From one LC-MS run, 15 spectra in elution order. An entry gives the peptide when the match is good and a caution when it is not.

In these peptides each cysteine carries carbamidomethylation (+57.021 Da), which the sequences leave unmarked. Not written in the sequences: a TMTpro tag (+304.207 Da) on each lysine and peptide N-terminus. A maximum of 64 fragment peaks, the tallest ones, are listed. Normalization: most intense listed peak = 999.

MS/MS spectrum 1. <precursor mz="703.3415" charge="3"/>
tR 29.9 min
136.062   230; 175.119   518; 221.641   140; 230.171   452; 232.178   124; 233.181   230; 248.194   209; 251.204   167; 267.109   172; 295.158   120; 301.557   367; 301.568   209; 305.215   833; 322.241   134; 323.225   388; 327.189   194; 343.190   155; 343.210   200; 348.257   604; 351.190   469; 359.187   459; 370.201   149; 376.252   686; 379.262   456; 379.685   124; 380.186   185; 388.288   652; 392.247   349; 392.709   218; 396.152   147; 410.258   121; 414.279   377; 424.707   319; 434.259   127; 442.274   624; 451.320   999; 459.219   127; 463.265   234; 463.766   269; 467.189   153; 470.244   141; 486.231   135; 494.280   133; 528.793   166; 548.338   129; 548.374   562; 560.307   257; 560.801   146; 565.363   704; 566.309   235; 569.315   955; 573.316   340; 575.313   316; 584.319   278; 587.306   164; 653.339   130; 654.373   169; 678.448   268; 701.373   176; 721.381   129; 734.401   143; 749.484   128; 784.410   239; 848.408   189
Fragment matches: {"y1 +K": 451.320, "y2 +N": 565.363, "y3 +L": 678.448, "y4 +A": 749.484, "b1 +H": 442.274, "b1(2+)": 221.641, "b2 +M": 573.316, "b3 +Q": 701.373, "b3(2+)": 351.190, "b4 +M(+15.99)": 848.408, "b4(2+)": 424.707, "y2-17": 548.338, "b4-64": 784.410, "b5-98(2+)": 459.219, "a1": 414.279, "cleaved tag": 305.215}
Peptide call: HMQM(+15.99)S(+79.97)SQEALNK, 80%; alternatively HMQM(+15.99)SS(+79.97)QEALNK, 15%
Protein: Voltage-dependent R-type calcium channel subunit alpha-1E (Cacna1e, Q61290)

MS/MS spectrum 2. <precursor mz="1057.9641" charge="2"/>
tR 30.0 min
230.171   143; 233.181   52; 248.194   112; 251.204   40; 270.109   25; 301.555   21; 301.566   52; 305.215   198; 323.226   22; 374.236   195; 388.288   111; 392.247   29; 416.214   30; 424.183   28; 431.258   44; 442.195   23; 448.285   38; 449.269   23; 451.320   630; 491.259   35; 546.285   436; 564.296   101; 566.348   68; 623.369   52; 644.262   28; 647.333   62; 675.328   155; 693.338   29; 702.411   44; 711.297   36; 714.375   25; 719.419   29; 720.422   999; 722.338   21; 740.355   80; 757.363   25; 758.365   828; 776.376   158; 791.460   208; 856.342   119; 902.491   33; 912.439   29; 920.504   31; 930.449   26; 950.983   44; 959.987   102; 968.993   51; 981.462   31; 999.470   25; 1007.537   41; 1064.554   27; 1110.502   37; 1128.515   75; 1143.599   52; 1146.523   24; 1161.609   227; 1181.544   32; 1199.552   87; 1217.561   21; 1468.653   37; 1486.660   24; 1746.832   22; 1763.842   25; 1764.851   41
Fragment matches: {"y1 +K": 451.320, "y2 +D": 566.348, "y3 +G": 623.369, "y4 +P": 720.422, "y5 +A": 791.460, "y6 +E": 920.504, "y7 +S": 1007.537, "y8 +G": 1064.554, "y9 +P": 1161.609, "b3 +S(+79.97)GD": 644.262, "y4-18": 702.411, "y6-18": 902.491, "y9-18": 1143.599, "b2-98": 431.258, "b3-98": 546.285, "b4-98": 675.328, "b5-98": 856.342, "int. PGD": 270.109, "int. PGSEA": 442.195, "cleaved tag": 305.215}
Peptide call: S(+79.97)GDET(+79.97)PGSEAPGDK, 98%
Cleavages seen: 10 of 13
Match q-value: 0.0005

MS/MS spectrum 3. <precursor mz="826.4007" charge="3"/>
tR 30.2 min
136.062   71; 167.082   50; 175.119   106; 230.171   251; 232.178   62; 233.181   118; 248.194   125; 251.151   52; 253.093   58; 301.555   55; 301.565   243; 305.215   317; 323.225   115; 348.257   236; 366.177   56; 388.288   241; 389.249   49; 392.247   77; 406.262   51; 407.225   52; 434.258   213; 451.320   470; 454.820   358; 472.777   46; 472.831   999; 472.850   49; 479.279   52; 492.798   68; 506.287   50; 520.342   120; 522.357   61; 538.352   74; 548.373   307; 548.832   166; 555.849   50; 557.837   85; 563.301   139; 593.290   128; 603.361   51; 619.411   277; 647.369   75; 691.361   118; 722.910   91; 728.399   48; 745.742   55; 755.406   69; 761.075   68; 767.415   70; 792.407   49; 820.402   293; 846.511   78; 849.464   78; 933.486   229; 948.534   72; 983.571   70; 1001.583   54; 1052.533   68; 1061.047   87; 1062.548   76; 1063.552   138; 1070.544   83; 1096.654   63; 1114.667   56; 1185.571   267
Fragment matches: {"y1 +K": 451.320, "y2 +S": 538.352, "b1 +E": 434.258, "b2 +E": 563.301, "b3 +Q": 691.361, "b4 +E": 820.402, "b5 +L": 933.486, "b6 +H": 1070.544, "b7 +D": 1185.571, "b7(2+)": 593.290, "y2-18": 520.342, "y4-98(2+)": 389.249, "b6-18": 1052.533, "a1": 406.262, "a4": 792.407, "int. LHD": 366.177, "cleaved tag": 305.215}
Peptide call: EEQELHDIHS(+79.97)T(+79.97)RSK, 55%; alternatively EEQELHDIHS(+79.97)TRS(+79.97)K, 30%; alternatively EEQELHDIHST(+79.97)RS(+79.97)K, 10%
Protein: Neuronal membrane glycoprotein M6-a (Gpm6a, P35802)

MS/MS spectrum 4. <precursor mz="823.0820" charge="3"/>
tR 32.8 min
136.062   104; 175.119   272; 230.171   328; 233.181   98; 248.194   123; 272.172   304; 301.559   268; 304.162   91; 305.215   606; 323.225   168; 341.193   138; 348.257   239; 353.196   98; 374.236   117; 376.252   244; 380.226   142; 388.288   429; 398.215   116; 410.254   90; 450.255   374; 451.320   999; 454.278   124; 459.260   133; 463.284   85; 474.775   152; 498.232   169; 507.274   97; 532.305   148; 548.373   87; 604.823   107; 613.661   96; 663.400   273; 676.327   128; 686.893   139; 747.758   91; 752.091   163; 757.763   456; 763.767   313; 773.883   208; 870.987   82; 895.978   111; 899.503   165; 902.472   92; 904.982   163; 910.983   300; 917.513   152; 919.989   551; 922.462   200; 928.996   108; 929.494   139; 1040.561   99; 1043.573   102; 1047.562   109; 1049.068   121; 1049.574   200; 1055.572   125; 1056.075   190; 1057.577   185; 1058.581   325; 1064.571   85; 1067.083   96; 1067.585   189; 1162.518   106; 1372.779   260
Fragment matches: {"y1 +K": 451.320, "y3 +PD": 663.400, "y4(2+) +R": 410.254, "y5(2+) +E": 474.775, "y9": 1372.779, "y9(2+)": 686.893, "b1 +A": 376.252, "b2 +S": 463.284, "b3-98": 532.305, "b5-98(2+)": 380.226, "a1": 348.257, "int. ERPD": 498.232, "cleaved tag": 305.215}
Peptide call: ASS(+79.97)ARAS(+79.97)PVVEERPDK, 98%
Cleavages seen: 7 of 15
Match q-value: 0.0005

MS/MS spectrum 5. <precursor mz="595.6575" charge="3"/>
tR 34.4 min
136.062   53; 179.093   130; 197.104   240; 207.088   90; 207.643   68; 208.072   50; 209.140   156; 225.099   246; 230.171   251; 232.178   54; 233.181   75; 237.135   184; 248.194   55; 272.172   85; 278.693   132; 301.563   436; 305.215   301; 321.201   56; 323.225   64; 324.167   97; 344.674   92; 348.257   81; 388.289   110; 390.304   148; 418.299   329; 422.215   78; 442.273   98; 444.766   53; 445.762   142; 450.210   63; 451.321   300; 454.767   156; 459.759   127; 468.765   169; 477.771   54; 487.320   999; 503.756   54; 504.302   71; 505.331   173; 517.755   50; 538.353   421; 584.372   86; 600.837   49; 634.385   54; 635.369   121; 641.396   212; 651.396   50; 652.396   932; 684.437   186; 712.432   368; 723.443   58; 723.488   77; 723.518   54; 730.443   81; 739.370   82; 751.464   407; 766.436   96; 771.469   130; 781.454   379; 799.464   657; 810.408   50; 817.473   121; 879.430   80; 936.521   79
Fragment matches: {"y1 +K": 451.321, "y2 +S": 538.353, "y3 +N": 652.396, "y4 +V": 751.464, "y5(2+) +H": 444.766, "y9(2+)": 600.837, "b1 +I": 418.299, "b4 +S(+79.97)PG": 739.370, "b5 +A": 810.408, "b7(2+) +SH": 517.755, "y3-18": 634.385, "y3-17": 635.369, "b2-98": 487.320, "b3-98": 584.372, "b4-98": 641.396, "b5-98": 712.432, "b6-98": 799.464, "b6-18": 879.430, "b7-98": 936.521, "b7-98(2+)": 468.765, "a1": 390.304, "int. SH-28": 197.104, "int. SH-18": 207.088, "int. HV-28": 209.140, "int. SH": 225.099, "int. HV": 237.135, "int. SHV": 324.167, "int. PGASH": 450.210, "cleaved tag": 305.215}
Peptide call: IS(+79.97)PGASHVNSK, 99%
Cleavages seen: 9 of 10
Protein: Opioid growth factor receptor-like protein 1 (Ogfrl1, Q8VE52)

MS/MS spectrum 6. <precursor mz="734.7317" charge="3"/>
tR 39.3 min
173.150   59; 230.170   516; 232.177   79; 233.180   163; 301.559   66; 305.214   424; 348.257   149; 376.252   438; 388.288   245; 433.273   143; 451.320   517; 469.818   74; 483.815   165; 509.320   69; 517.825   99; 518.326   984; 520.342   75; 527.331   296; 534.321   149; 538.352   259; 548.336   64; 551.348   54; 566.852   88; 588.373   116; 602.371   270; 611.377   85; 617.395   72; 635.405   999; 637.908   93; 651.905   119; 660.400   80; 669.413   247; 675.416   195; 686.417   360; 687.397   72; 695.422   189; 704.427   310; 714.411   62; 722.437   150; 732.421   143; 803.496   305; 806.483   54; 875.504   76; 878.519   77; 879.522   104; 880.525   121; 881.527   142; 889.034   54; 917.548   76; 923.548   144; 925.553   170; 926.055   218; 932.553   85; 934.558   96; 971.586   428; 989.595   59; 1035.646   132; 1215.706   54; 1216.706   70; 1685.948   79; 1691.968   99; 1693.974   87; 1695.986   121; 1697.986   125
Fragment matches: {"y1 +K": 451.320, "y2 +S": 538.352, "y3 +P": 635.405, "b1 +A": 376.252, "b2 +G": 433.273, "b3 +T": 534.321, "b4(2+) +K": 483.815, "y2-18": 520.342, "y3-18": 617.395, "y4-98": 704.427, "y5-98": 803.496, "y7-98": 971.586, "b5-98": 1035.646, "b5-98(2+)": 518.326, "b6-98(2+)": 566.852, "b7-98(2+)": 602.371, "b8-98(2+)": 651.905, "a1": 348.257, "cleaved tag": 305.214}
Peptide call: AGTKS(+79.97)PAVS(+79.97)PSK, 99%
Cleavages seen: 7 of 11
Protein: Beta-adducin (Add2, Q9QYB8)

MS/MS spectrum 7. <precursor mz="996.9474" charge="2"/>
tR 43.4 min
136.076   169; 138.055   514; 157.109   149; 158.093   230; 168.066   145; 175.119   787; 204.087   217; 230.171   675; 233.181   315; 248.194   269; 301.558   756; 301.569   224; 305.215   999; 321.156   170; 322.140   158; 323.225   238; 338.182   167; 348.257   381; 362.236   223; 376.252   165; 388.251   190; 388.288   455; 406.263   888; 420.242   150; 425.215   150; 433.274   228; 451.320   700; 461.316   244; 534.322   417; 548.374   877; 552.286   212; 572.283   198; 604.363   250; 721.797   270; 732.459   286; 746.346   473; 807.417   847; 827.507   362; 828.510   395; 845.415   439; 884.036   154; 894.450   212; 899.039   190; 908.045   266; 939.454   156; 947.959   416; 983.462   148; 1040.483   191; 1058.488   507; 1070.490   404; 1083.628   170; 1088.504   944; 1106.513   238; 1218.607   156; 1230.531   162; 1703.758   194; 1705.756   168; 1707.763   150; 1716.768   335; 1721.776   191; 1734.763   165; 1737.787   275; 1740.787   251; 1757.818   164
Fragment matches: {"y1 +R": 175.119, "y2 +Y": 338.182, "y3 +S": 425.215, "y4 +F": 572.283, "y6 +SS": 746.346, "y7 +V": 845.415, "b1 +T": 406.263, "b2 +Q": 534.322, "b5 +TGD": 807.417, "b6 +S": 894.450, "y1-18": 157.109, "y1-17": 158.093, "y2-17": 321.156, "y10-98": 1088.504, "b9-17": 1230.531, "precursor-98(2+)": 947.959, "int. SSF": 322.140, "imm Y": 136.076, "cleaved tag": 305.215}
Peptide call: TQTGDSSS(+79.97)VSSFSYR, 50%; alternatively TQTGDSS(+79.97)SVSSFSYR, 45%
Protein: GRIP1-associated protein 1 (Gripap1, Q8VD04)

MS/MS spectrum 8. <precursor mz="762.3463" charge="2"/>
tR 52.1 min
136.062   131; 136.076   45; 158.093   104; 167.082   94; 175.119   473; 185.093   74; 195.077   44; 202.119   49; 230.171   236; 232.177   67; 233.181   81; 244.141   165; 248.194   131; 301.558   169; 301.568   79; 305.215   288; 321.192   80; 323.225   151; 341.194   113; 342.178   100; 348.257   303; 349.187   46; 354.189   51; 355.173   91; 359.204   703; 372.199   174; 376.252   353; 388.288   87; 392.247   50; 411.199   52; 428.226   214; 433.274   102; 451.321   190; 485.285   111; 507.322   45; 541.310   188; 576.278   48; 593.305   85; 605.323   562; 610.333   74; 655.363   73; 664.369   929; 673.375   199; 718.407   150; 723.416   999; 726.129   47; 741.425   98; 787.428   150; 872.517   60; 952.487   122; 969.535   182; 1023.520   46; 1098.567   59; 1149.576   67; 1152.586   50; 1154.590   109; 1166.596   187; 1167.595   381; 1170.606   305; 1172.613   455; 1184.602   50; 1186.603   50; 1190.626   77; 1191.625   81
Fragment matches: {"y1 +R": 175.119, "y3 +PS": 359.204, "b1 +A": 376.252, "b2 +G": 433.274, "b4 +GD": 605.323, "b5 +L": 718.407, "y1-17": 158.093, "y2-18": 244.141, "y3-18": 341.194, "y3-17": 342.178, "y4-98": 428.226, "y5-98": 541.310, "y7-98(2+)": 411.199, "b6-98": 787.428, "a1": 348.257, "cleaved tag": 305.215}
Peptide call: AGGDLS(+79.97)LS(+79.97)PSR, 98%
Cleavages seen: 6 of 10
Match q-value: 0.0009
Protein: Brain-enriched guanylate kinase-associated protein (Begain, Q68EF6)

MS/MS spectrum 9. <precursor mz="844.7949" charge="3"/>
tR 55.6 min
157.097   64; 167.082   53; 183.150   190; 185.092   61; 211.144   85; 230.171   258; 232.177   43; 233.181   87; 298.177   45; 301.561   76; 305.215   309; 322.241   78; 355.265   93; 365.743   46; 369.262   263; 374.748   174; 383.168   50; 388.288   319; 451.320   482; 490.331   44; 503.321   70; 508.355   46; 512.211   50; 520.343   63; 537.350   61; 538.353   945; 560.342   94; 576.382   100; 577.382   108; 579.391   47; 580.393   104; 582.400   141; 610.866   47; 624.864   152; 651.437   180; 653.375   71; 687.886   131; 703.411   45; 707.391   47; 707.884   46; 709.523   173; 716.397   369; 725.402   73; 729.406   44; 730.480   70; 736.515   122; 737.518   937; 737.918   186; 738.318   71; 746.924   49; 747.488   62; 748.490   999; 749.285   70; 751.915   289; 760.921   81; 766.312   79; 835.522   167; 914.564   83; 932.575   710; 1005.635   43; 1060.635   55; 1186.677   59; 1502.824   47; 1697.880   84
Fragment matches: {"y1 +K": 451.320, "y2 +S": 538.353, "y3 +L": 651.437, "y4 +P": 748.490, "y4(2+)": 374.748, "y5 +S": 835.522, "y6 +P": 932.575, "y8 +GA": 1060.635, "b1 +K": 737.518, "b1(2+)": 369.262, "b4 +PGN": 1005.635, "b4(2+)": 503.321, "b5(2+) +N": 560.342, "b6(2+) +E": 624.864, "b7(2+) +G": 653.375, "y2-18": 520.343, "y4-18": 730.480, "y4-18(2+)": 365.743, "y6-18": 914.564, "y10-98": 1186.677, "b8-98(2+)": 687.886, "b9-98(2+)": 716.397, "b10-98": 1502.824, "b10-98(2+)": 751.915, "a1": 709.523, "int. PS-28": 157.097, "int. PS-18": 167.082, "int. PL-28": 183.150, "int. PS": 185.092, "int. PL": 211.144, "int. SPL": 298.177, "int. PGNN": 383.168, "int. PGNNE": 512.211, "cleaved tag": 305.215}
Peptide call: KPGNNEGS(+79.97)GAPSPLSK, 99%
Cleavages seen: 12 of 15
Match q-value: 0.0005
Protein: Clathrin coat assembly protein AP180 (Snap91, Q61548)

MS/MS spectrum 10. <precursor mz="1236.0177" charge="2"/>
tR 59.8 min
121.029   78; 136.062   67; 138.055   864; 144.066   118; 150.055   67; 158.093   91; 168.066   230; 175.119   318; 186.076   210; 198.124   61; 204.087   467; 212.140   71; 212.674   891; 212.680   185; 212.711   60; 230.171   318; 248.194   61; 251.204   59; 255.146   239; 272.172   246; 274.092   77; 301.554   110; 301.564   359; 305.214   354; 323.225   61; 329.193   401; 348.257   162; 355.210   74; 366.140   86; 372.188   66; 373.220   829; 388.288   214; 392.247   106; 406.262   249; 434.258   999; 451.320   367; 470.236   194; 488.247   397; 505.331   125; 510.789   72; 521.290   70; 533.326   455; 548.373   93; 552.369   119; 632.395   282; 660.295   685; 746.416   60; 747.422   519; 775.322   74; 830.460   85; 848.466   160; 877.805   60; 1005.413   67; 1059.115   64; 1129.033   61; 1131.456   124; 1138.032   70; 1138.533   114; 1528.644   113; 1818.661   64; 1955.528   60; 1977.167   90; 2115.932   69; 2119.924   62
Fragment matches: {"y1 +R": 175.119, "y2 +P": 272.172, "y3 +T": 373.220, "y4 +D": 488.247, "y6 +GD": 660.295, "y7 +D": 775.322, "y9 +ET": 1005.413, "b1 +E": 434.258, "b2 +V": 533.326, "b3 +V": 632.395, "b4 +D": 747.422, "b5 +T": 848.466, "y1-17": 158.093, "y2-17": 255.146, "y3-18": 355.210, "y4-18": 470.236, "y11-98": 1131.456, "b5-18": 830.460, "a1": 406.262, "a2": 505.331, "cleaved tag": 305.214}
Peptide call: EVVDTLS(+79.97)NGS(+79.97)ETDGDDTPR, 85%; alternatively EVVDTLS(+79.97)NGSET(+79.97)DGDDTPR, 5%
Cleavages seen: 12 of 18
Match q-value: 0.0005
Protein: Trafficking protein particle complex subunit 12 (Trappc12, Q8K2L8)

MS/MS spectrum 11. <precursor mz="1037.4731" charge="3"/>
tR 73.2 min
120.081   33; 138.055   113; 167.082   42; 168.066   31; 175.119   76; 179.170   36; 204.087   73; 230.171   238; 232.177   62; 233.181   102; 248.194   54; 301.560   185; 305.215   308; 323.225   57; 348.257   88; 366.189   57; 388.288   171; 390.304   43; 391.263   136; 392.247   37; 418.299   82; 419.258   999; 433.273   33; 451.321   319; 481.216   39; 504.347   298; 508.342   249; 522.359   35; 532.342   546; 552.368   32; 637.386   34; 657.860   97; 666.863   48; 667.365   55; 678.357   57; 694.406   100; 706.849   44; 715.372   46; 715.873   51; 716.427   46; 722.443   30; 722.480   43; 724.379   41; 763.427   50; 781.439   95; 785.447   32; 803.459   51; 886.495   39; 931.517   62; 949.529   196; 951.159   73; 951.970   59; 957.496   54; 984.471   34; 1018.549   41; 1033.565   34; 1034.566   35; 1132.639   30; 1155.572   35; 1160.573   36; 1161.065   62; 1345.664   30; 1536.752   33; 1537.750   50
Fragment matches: {"y1 +K": 451.321, "y2 +G": 508.342, "y3 +E": 637.386, "y4 +G": 694.406, "y5 +S": 781.439, "y7 +PA": 949.529, "b1 +N": 419.258, "b2 +L": 532.342, "b4 +PS": 716.427, "b5 +S": 803.459, "y5-18": 763.427, "y7-18": 931.517, "y8-98": 1018.549, "y11-98(2+)": 666.863, "y11-18(2+)": 706.849, "y12-98(2+)": 724.379, "b5-18": 785.447, "b6-64": 886.495, "b7-64": 1033.565, "b8-64": 1132.639, "a1": 391.263, "a2": 504.347, "int. SM(+15.99)FV": 481.216, "imm F": 120.081, "cleaved tag": 305.215, "y11-98(2+) isotope": 667.365, "b7-64 isotope": 1034.566}
Peptide call: NLPSSM(+15.99)FVS(+79.97)SDDASRS(+79.97)PASGEGK, 45%; alternatively NLPSSM(+15.99)FVSS(+79.97)DDASRS(+79.97)PASGEGK, 35%; alternatively NLPSS(+79.97)M(+15.99)FVSSDDASRS(+79.97)PASGEGK, 5%; alternatively NLPSSM(+15.99)FVSSDDAS(+79.97)RS(+79.97)PASGEGK, 5%
Protein: Lariat debranching enzyme (Dbr1, Q923B1)

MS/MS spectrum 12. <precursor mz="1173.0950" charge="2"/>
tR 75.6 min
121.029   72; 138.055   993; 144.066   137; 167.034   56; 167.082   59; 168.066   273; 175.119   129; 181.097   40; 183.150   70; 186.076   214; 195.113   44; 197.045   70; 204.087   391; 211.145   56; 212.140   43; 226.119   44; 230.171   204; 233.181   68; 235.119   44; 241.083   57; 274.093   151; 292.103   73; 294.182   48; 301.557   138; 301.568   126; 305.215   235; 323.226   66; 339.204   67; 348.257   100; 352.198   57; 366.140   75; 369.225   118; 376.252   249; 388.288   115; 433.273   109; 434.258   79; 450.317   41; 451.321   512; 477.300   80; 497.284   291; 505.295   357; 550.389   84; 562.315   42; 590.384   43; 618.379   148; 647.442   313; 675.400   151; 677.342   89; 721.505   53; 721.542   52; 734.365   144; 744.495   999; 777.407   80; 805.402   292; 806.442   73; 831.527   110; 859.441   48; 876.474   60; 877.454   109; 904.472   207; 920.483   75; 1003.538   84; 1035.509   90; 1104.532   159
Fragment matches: {"y1 +K": 451.321, "y2 +V": 550.389, "y3 +P": 647.442, "y4 +P": 744.495, "y5 +S": 831.527, "b1 +A": 376.252, "b2 +E": 505.295, "b3 +L": 618.379, "b4 +G": 675.400, "b5 +M": 806.442, "b6 +N": 920.483, "b7 +D": 1035.509, "b8-98": 1104.532, "a1": 348.257, "a2": 477.300, "a3": 590.384, "int. PPV": 294.182, "cleaved tag": 305.215}
Peptide call: AELGMNDS(+79.97)PSQSPPVK, 90%; alternatively AELGMNDSPS(+79.97)QSPPVK, 5%
Cleavages seen: 12 of 15
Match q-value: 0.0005

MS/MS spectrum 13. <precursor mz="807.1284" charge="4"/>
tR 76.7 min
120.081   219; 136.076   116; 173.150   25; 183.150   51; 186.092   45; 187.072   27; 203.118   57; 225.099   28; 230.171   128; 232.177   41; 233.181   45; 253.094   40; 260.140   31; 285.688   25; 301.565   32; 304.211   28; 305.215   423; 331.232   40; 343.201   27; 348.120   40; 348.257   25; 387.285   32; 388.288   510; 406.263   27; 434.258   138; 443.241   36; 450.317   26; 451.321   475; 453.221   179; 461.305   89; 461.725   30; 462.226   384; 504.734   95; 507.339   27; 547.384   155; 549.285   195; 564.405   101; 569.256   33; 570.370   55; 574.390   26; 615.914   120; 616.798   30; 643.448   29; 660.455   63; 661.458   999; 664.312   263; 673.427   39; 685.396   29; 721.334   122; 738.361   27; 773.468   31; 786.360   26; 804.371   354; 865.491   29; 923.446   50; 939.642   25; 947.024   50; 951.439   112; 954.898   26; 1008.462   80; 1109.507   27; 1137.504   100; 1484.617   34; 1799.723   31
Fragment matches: {"y1 +K": 451.321, "y2 +L": 564.405, "y3 +P": 661.458, "y3(2+)": 331.232, "y4(2+) +K": 547.384, "y5(2+) +H": 615.914, "y6(2+) +D": 673.427, "y8(2+) +AE": 773.468, "b1 +E": 434.258, "b2 +D": 549.285, "b3 +D": 664.312, "b4 +G": 721.334, "y3-18": 643.448, "y10-98(2+)": 865.491, "y11-98(2+)": 947.024, "b5-98": 804.371, "b6-98": 951.439, "b7-98": 1008.462, "b8-98": 1137.504, "a1": 406.263, "int. GE": 187.072, "int. DH-28": 225.099, "int. DH": 253.094, "int. HK": 570.370, "int. DHK": 685.396, "imm F": 120.081, "imm Y": 136.076, "cleaved tag": 305.215}
Peptide call: EDDGT(+79.97)FGEYS(+79.97)DAEDHKPLK, 99%
Cleavages seen: 11 of 18
Protein: Neuronal cell adhesion molecule (Nrcam, Q810U4)

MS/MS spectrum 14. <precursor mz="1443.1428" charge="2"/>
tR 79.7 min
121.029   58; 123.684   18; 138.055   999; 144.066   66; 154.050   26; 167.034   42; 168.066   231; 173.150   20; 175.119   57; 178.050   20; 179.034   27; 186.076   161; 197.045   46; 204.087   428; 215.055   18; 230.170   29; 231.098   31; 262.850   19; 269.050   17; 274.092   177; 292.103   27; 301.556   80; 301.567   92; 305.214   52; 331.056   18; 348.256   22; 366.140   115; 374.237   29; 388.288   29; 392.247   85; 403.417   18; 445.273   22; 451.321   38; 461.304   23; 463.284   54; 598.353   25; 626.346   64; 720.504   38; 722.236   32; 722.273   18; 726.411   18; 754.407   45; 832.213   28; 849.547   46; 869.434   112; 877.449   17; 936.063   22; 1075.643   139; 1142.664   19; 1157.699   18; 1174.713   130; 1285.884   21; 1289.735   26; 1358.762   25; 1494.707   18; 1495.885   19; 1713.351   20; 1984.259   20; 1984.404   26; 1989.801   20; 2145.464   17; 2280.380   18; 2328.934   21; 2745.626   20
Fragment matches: {"y1 +R": 175.119, "y3 +LK": 720.504, "y4 +E": 849.547, "y6 +PE": 1075.643, "y7 +V": 1174.713, "y8 +D": 1289.735, "b1 +S": 392.247, "b2 +A": 463.284, "b3 +Y": 626.346, "b4 +Q": 754.407, "b5 +D": 869.434, "y9-98": 1358.762, "b2-18": 445.273, "a3": 598.353, "a4": 726.411, "cleaved tag": 305.214}
Peptide call: SAYQDY(+79.97)DSDS(+79.97)DVPEELKR, 40%; alternatively SAYQDY(+79.97)DS(+79.97)DSDVPEELKR, 30%; alternatively SAYQDYDS(+79.97)DS(+79.97)DVPEELKR, 25%
Protein: Syndetin (Vps50, Q8CI71)

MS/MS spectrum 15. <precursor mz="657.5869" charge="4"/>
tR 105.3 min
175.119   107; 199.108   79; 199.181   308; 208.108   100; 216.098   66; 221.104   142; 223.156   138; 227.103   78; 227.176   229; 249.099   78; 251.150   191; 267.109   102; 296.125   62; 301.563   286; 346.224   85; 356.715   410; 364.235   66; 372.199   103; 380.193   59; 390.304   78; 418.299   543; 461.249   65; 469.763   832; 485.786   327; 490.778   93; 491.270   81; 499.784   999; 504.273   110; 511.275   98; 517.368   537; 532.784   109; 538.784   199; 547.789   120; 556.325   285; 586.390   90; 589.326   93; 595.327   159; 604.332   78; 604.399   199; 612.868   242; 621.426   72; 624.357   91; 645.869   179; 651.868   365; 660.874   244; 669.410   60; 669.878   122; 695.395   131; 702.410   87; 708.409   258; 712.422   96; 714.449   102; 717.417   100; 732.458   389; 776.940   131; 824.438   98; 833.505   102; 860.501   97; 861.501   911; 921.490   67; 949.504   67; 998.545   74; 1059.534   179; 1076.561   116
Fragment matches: {"y1 +R": 175.119, "b1 +L": 418.299, "b2 +V": 517.368, "b3 +S": 604.399, "b4 +Q": 732.458, "b5 +E": 861.501, "b6(2+) +H": 499.784, "b7(2+) +L": 556.325, "b8(2+) +L": 612.868, "b9(2+) +L": 669.410, "y3-98": 372.199, "y6-98": 712.422, "y6-98(2+)": 356.715, "y8-98(2+)": 469.763, "b3-18": 586.390, "b4-18": 714.449, "b6-18(2+)": 490.778, "b6-17(2+)": 491.270, "a1": 390.304, "a5": 833.505, "int. PE-28": 199.108, "int. LL-28": 199.181, "int. SQ": 216.098, "int. HL-28": 223.156, "int. PE": 227.103, "int. LL": 227.176, "int. EH-18": 249.099, "int. HL": 251.150, "int. EH": 267.109, "int. HLL": 364.235, "int. EHL": 380.193}
Peptide call: LVSQEHLLLSS(+79.97)PEALRQS(+79.97)R, 80%; alternatively LVSQEHLLLS(+79.97)SPEALRQS(+79.97)R, 15%
Protein: Protein shisa-7 (Shisa7, Q8C3Q5)

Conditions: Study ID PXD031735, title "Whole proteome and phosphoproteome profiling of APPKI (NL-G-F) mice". Organism of origin: Mus musculus. Experimental condition: material: brain. Digestion enzyme: trypsin. Acquisition: HCD on Q Exactive HF.